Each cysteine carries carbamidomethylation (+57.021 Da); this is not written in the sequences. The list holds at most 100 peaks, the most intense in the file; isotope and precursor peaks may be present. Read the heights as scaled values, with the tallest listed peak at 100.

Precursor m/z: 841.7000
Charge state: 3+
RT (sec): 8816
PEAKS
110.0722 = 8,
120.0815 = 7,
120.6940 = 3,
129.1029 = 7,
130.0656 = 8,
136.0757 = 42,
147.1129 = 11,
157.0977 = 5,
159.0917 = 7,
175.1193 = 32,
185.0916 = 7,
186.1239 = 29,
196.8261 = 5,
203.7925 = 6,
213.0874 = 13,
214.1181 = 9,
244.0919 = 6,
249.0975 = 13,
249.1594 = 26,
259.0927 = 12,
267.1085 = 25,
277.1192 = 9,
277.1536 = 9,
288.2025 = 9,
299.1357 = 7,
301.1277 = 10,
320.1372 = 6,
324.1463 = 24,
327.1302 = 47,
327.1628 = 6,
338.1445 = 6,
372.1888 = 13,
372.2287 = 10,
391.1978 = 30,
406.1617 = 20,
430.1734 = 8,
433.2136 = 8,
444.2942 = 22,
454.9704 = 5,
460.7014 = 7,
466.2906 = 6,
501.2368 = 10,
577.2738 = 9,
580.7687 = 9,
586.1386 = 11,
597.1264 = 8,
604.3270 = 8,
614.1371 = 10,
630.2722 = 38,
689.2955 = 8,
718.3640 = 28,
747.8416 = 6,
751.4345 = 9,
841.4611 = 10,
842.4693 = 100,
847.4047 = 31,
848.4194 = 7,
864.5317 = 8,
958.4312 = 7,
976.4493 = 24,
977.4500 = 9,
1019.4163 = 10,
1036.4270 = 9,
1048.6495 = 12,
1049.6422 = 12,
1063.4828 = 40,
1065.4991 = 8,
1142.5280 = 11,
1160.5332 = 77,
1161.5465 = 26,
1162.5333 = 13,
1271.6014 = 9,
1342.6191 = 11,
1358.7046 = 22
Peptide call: YLNWESDQPDNPSEENCGVIR isolated at M+1, tentative / YLNWESDQPDN[Deamidated]PSEENCGVIR, speculative / YLNWESDQ[Deamidated]PDNPSEENCGVIR, speculative
Protein's organism: Homo sapiens
Precursor neutral mass: 2522.078 Da (M+1 peak)
Fragment annotation (top candidate): 129.1029 GV-28 internal | 136.0757 immonium Y | 157.0977 GV internal | 159.0917 immonium W | 175.1193 y1 | 185.0916 PS internal | 213.0874 PD internal | 244.0919 DQ internal | 249.1594 a2 | 259.0927 EE internal | 277.1536 b2 | 288.2025 y2 | 299.1357 NPS internal | 301.1277 NW internal | 327.1302 PDN internal | 391.1978 b3 | 430.1734 NWE internal | 444.2942 y4 | 577.2738 b4 | 580.7687 y10^2+ | 604.3270 y5 | 689.2955 b5-17 | 718.3640 y6 | 847.4047 y7 | 958.4312 y8-18 | 976.4493 y8 | 977.4500 y8 M+1 | 1019.4163 b8-17 | 1036.4270 b8 | 1063.4828 y9 | 1142.5280 y10-18 | 1160.5332 y10 | 1161.5465 y10 M+1

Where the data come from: Taxonomy: Homo sapiens. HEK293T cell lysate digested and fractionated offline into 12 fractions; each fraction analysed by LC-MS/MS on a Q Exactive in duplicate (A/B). Cleaved with trypsin. Fragmented using HCD.